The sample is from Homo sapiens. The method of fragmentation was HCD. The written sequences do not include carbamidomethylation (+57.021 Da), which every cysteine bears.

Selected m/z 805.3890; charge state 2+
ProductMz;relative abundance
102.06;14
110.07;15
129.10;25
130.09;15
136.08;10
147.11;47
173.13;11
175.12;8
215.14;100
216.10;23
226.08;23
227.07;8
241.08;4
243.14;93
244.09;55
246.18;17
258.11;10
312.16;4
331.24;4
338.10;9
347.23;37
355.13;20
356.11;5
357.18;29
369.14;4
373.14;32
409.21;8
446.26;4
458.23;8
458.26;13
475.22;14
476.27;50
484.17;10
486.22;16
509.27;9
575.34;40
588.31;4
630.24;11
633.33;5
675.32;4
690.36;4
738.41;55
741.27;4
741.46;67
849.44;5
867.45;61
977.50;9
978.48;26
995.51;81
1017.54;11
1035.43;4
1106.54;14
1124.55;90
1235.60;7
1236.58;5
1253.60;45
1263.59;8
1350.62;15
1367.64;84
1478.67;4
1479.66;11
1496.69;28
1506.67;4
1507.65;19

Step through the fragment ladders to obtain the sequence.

The neutral mass of the precursor (m/z 805.3890, 2+) is 1608.763 Da.

From a start of water plus a proton (19.018), the y ions read from the C-terminal end:
y1 147.11: +128.09 = K
y2 246.18: +99.07 = V
y3 347.23: +101.05 = T
y4 476.27: +129.04 = tentatively E
y5 575.34: +99.07 = V
y6 738.41: +163.07 = Y
y7 867.45: +129.04 = E
y8 995.51: +128.06 = Q
y9 1124.55: +129.04 = E
y10 1253.60: +129.05 = E
y11 1367.64: +114.04 = N
y12 1496.69: +129.05 = E
Step from the last y ion to MH+: 113.08 = L/I

Series: b; read from: N-terminus; start: a proton (1.007):
b2 243.14: +242.13 = a gap (could be E + L/I, or K + N, in either order)
b3 357.18: +114.04 = N
b4 486.22: +129.04 = E
b? 1035.43: +549.21 = a gap of unknown composition

From these steps alone: LENEEQEYV[gap 129.04]TVK. L = Leu or Ile.

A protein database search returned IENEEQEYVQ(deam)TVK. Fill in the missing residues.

Q(deam) weighs 129.043, for the gap of 129.04.
The peptide's calculated mass is 1608.752 Da.

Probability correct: 0.99
Assignments: {"102.06": "immonium E", "129.10": "y1-H2O+", "130.09": "y1-NH3+", "136.08": "immonium Y", "147.11": "y1+", "215.14": "a2+", "216.10": "internal-EN-CO", "226.08": "internal-EN-H2O", "243.14": "b2+", "244.09": "internal-EN", "246.18": "y2+", "258.11": "internal-EQ", "347.23": "y3+", "355.13": "internal-ENE-H2O", "357.18": "b3+", "373.14": "internal-ENE", "458.23": "a4+", "458.26": "y4-H2O+", "476.27": "y4+", "486.22": "b4+", "575.34": "y5+", "675.32": "y11-H2O++", "738.41": "y6+", "849.44": "y7-H2O+", "867.45": "y7+", "977.50": "y8-H2O+", "978.48": "y8-NH3+", "995.51": "y8+", "1035.43": "b8+", "1106.54": "y9-H2O+", "1124.55": "y9+", "1236.58": "y10-NH3+", "1253.60": "y10+", "1350.62": "y11-NH3+", "1367.64": "y11+", "1478.67": "y12-H2O+", "1479.66": "y12-NH3+", "1496.69": "y12+"}